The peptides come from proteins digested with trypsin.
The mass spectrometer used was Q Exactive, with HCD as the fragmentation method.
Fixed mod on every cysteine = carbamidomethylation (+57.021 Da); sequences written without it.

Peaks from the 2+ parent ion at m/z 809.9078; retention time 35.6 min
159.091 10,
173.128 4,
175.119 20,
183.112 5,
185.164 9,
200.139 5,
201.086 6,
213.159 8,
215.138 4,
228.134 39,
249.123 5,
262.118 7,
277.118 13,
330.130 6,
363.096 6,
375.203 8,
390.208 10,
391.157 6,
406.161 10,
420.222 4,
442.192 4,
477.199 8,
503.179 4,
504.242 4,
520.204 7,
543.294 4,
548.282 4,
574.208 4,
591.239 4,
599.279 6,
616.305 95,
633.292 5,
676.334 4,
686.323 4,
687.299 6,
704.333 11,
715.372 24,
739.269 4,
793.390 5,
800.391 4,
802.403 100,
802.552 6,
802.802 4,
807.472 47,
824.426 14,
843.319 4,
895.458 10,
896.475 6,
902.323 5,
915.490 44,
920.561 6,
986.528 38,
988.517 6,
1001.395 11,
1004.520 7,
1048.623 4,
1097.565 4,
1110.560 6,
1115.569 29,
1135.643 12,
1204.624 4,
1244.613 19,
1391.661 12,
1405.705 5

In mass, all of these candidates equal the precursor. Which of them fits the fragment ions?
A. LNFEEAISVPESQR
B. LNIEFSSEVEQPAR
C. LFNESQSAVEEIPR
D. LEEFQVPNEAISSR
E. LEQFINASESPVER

Best fit: A

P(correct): 99%
Peak labels:
175.12	y1
200.14	a2
201.09	EA internal
228.13	b2
249.12	FE-CO internal
262.12	NF internal
277.12	FE internal
330.13	EEA internal
375.20	b3
390.21	y3
406.16	FEE internal
442.19	PESQ internal
477.20	FEEA internal
504.24	b4
520.20	NFEE internal
599.28	y5-NH3
616.31	y5
633.29	b5
676.33	a6
686.32	b6-H2O
687.30	b6-NH3
704.33	b6
715.37	y6
800.39	b7-NH3
802.40	y7
915.49	y8
986.53	y9
1097.57	y10-H2O
1115.57	y10
1244.61	y11